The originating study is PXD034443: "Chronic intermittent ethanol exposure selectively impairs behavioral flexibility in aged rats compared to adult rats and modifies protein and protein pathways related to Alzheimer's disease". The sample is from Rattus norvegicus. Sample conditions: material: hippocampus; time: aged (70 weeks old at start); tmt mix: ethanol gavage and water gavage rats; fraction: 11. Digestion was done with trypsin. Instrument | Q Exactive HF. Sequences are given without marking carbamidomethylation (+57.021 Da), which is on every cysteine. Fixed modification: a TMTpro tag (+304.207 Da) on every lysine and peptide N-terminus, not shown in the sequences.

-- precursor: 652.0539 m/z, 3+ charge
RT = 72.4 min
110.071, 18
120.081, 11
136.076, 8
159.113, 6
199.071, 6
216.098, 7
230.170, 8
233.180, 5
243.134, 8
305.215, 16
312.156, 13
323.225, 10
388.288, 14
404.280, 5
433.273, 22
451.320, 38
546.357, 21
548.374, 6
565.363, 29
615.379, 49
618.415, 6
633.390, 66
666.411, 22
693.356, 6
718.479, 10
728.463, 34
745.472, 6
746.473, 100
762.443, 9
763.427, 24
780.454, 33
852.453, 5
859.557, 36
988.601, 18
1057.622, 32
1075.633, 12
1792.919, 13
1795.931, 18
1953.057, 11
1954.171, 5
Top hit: QISILESVNTNK
Chance of being right: 99%
Modified residues: only the fixed ones; Monoisotopic mass: 1953.1392 Da; Explained intensity: 76%
Fragment matches:
110.071, 18 ?
120.081, 11 ?
136.076, 8 ?
159.113, 6 ?
199.071, 6 ?
216.098, 7 internal-NT
230.170, 8 ?
233.180, 5 ?
243.134, 8 internal-LE
305.215, 16 cleaved tag
312.156, 13 ?
323.225, 10 ?
388.288, 14 ?
404.280, 5 ?
433.273, 22 b1
451.320, 38 y1
546.357, 21 b2
548.374, 6 ?
565.363, 29 y2
615.379, 49 b3-H2O
618.415, 6 ?
633.390, 66 b3
666.411, 22 y3
693.356, 6 ?
718.479, 10 a4
728.463, 34 b4-H2O
745.472, 6 ?
746.473, 100 b4
762.443, 9 y4-H2O
763.427, 24 y4-NH3
780.454, 33 y4
852.453, 5 ?
859.557, 36 b5
988.601, 18 b6
1057.622, 32 b7-H2O
1075.633, 12 b7
1792.919, 13 ?
1795.931, 18 ?
1953.057, 11 ?
1954.171, 5 ?